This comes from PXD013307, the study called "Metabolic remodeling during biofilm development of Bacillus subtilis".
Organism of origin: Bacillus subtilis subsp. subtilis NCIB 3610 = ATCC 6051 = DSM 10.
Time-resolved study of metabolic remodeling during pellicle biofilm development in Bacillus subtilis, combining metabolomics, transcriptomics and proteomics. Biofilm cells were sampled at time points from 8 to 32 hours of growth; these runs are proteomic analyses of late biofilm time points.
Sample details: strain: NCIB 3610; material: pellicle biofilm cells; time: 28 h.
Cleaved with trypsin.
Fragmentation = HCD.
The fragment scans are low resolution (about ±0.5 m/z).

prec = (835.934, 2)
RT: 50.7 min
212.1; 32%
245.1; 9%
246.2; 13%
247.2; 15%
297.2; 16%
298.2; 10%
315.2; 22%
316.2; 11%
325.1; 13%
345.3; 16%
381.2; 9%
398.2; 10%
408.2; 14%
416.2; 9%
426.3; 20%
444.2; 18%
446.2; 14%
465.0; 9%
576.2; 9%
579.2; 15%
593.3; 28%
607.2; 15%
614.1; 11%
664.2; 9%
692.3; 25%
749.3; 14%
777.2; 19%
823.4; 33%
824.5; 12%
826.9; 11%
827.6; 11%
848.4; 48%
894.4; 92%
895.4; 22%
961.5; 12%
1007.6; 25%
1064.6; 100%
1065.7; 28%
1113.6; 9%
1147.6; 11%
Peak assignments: 345.3 y3; 446.2 y4; 593.3 y5; 692.3 y6; 823.4 y7; 894.4 y8; 1007.6 y9; 1064.6 y10; 315.2 b3; 444.2 b4; 607.2 b5; 664.2 b6; 777.2 b7; 848.4 b8; 426.3 b4-H2O; 416.2 a4; 579.2 a5; 826.9 precursor-H2O^2+; 824.5 y7 13C; 895.4 y8 13C; 1065.7 y10 13C
Call: KADEYGIAMVFTGIR
Reliability: almost certain, 99%
Molecular formula: C75H119N19O22S
Bond coverage: 10 of 14
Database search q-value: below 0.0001
Protein: Bifunctional purine biosynthesis protein PurH (purH, P12048)
Position in protein: 494-508
Protein's organism: Bacillus subtilis
Neutral mass: 1669.853 Da